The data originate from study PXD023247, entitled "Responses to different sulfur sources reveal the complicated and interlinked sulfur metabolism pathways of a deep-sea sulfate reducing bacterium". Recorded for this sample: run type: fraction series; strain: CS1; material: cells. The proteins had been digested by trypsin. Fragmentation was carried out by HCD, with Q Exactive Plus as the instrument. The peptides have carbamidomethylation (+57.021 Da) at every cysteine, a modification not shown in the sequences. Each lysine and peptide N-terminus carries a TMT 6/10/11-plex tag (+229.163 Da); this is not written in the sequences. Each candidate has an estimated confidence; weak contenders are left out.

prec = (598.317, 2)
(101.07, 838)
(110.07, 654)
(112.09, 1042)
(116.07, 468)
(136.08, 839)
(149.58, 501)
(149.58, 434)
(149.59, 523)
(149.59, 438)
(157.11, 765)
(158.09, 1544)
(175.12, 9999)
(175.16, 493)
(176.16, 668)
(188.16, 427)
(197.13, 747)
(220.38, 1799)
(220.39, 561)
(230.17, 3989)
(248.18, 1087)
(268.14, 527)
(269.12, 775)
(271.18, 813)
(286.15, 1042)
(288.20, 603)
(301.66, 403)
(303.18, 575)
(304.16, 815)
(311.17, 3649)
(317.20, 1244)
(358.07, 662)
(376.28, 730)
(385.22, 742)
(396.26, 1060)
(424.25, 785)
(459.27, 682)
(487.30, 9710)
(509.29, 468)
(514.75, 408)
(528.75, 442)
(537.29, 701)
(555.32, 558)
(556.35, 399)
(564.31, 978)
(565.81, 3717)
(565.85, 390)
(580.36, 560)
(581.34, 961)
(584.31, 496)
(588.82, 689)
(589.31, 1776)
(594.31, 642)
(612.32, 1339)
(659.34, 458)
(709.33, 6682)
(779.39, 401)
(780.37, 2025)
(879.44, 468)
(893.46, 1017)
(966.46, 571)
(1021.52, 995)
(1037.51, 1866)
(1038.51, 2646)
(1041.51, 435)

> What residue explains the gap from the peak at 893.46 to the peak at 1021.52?
Spacing 128.06 -> glutamine (Q), residue mass 128.06.

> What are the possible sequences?
SGYGN[Deamidated]ALQR
Assignment confidence: 99%

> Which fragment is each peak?
y1: 175.12
y2: 303.18
y4: 487.30
y5 2+: 301.66
y6: 659.34
y8: 879.44
b1: 317.20
b3: 537.29
b4: 594.31
b5: 709.33
b6: 780.37
b7: 893.46
b8: 1021.52
y1-H2O: 157.11
y1-NH3: 158.09
y2-NH3: 286.15
a3: 509.29
parent-H2O 2+: 589.31
imm Q: 101.07
imm R-NH3: 112.09
imm Y: 136.08
whole tag: 230.17

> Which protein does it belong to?
Transketolase (E8L03_20690, A0ABX6NNI3), residues 319 to 327 (not unique: other genes encoding it, 1).